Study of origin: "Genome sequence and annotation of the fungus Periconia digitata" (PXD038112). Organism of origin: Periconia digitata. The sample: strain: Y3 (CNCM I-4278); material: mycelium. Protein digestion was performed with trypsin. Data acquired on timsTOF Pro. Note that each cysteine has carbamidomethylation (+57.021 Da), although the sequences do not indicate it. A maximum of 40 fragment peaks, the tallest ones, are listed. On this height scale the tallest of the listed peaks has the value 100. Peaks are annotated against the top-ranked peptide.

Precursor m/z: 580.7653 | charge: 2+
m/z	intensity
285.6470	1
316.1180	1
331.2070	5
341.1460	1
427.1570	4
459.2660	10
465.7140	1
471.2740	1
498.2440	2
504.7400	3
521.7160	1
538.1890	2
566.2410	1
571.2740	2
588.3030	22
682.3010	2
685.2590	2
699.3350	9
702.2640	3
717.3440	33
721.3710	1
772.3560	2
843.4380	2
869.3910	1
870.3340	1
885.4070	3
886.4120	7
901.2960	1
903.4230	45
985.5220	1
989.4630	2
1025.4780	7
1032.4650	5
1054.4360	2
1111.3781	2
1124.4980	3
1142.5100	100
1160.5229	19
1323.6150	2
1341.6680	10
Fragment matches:
m/z 331.2070: y3 +GVR
m/z 459.2660: y4 +Q
m/z 588.3030: y5 +E
m/z 717.3440: y6 +E
m/z 903.4230: y7 +W
m/z 1032.4650: y8 +E
m/z 702.2640: b5
m/z 571.2740: y5-NH3
m/z 285.6470: y5-H2O^2
m/z 699.3350: y6-H2O
m/z 885.4070: y7-H2O
m/z 427.1570: b3-NH3
m/z 1160.5229: p
Hits:
* QEWEEQGVR 0.99
Chemical formula: C49H73N15O18
Calculated mass: 1159.5258 Da
Measured neutral mass: 1159.516 Da